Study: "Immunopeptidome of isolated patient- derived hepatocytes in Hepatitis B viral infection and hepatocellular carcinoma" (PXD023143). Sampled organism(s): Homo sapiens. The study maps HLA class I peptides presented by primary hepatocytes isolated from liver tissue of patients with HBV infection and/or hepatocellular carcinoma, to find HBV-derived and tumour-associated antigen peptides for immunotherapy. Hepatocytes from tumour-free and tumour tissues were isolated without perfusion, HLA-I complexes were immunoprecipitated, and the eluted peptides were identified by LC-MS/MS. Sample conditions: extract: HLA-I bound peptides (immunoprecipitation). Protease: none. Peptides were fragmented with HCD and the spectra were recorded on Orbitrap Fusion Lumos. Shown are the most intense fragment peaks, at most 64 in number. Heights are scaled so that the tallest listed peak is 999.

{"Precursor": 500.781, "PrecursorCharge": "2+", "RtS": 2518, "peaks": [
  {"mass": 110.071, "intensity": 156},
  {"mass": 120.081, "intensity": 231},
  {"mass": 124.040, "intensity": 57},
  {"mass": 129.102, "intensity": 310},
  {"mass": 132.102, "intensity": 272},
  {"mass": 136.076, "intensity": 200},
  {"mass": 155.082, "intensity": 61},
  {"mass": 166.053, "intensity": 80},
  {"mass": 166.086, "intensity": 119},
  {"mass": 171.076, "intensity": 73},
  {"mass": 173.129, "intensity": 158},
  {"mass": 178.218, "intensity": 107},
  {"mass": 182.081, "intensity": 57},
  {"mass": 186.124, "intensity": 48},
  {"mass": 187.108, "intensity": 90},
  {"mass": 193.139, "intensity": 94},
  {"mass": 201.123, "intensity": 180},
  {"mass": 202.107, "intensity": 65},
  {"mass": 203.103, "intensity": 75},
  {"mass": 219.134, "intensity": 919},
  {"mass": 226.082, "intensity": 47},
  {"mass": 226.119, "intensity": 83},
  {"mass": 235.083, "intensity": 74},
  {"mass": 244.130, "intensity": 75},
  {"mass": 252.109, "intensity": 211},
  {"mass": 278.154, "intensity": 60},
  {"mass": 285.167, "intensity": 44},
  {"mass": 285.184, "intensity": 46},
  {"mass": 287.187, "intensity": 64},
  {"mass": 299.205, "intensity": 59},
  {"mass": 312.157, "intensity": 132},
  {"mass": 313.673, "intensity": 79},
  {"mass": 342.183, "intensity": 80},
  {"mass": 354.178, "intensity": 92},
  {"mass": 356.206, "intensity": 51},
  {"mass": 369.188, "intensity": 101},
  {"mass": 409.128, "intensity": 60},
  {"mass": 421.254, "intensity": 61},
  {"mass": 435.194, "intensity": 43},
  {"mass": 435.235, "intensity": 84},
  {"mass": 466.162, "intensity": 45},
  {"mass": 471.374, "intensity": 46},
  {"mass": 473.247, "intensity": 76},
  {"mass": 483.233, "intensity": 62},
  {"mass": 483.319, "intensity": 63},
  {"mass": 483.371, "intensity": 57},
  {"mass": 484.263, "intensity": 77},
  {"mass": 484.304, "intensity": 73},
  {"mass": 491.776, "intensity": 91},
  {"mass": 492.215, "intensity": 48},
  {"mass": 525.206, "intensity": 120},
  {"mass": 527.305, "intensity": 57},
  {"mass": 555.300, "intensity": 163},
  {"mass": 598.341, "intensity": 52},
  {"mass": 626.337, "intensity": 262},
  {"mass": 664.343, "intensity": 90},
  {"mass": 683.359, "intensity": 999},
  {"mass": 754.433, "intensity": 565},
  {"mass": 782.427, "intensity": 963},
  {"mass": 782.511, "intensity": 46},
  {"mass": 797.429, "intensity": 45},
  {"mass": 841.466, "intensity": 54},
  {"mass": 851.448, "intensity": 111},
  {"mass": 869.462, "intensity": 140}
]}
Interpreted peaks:
  132.102 y1
  219.134 y2
  285.167 b2
  356.206 b3
  484.263 b4
  555.300 b5
  278.154 b5++
  626.337 b6
  313.673 b6++
  683.359 b7
  342.183 b7++
  782.427 b8
  869.462 b9
  435.235 b9++
  201.123 y2-H2O
  851.448 b9-H2O
  527.305 a5
  598.341 a6
  754.433 a8
  841.466 a9
  491.776 prec-H2O++
  187.108 int. VS
  226.119 int. GVS-H2O
  244.130 int. GVS
Potential peptides: {"RQAQAAGVSL": "99%"}
Calculated mass: 999.5461 Da
Matched intensity: 60%
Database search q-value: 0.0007
Organism: Homo sapiens
Observed mass: 999.547 Da
Residues the ladder does not order: R1-Q2